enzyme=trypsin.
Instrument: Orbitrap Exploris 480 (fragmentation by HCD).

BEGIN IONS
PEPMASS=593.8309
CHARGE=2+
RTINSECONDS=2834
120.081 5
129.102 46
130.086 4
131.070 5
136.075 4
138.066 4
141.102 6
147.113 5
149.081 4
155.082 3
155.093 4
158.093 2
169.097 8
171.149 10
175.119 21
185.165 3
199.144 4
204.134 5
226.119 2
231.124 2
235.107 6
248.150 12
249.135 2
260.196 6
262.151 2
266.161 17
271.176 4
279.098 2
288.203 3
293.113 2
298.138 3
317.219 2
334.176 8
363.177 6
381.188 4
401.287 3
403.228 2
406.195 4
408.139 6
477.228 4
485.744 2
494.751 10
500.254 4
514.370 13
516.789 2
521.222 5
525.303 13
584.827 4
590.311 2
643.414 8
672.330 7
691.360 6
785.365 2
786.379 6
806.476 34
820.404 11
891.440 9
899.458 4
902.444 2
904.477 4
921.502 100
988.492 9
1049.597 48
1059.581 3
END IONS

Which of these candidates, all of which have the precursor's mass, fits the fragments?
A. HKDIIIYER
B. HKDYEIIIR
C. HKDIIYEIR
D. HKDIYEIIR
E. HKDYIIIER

B - HKDYEIIIR.

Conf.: almost certain, 99%
Interpreted peaks:
175.119 → y_1
288.203 → y_2
401.287 → y_3
514.370 → y_4
643.414 → y_5
806.476 → y_6
921.502 → y_7
1049.597 → y_8
525.303 → y_8++
266.161 → b_2
381.188 → b_3
786.379 → b_6
899.458 → b_7
158.093 → y_1-NH3
271.176 → y_2-NH3
904.477 → y_7-NH3
516.789 → y_8-NH3++
248.150 → b_2-H2O
249.135 → b_2-NH3
363.177 → b_3-H2O
584.827 → parent-H2O++
279.098 → internal DY
293.113 → internal YE
406.195 → internal YEI
408.139 → internal DYE
521.222 → internal DYEI
136.075 → immonium Y